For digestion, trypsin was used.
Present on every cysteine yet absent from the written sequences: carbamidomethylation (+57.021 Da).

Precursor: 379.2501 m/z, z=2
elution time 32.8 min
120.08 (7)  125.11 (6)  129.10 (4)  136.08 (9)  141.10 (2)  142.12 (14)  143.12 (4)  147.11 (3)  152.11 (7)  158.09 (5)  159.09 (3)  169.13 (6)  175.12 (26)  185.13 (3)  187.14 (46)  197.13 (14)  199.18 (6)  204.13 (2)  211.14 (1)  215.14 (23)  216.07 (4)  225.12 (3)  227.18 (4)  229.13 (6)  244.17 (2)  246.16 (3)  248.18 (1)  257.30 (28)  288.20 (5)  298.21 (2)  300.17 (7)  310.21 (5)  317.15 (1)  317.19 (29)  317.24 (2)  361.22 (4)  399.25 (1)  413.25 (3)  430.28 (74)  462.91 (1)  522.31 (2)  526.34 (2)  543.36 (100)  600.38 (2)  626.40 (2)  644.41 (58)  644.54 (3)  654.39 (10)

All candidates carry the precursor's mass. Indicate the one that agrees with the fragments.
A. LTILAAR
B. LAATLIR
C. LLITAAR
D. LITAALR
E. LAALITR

LTILAAR (A).

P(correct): 99%
Ion assignments:
158.09 y1-NH3
175.12 y1
185.13 int LA
187.14 a2
197.13 b2-H2O
199.18 int IL-CO
215.14 b2
227.18 int IL
229.13 y2-NH3
246.16 y2
298.21 int ILA
300.17 y3-NH3
310.21 b3-H2O
317.19 y3
413.25 y4-NH3
430.28 y4
526.34 y5-NH3
543.36 y5
626.40 y6-H2O
644.41 y6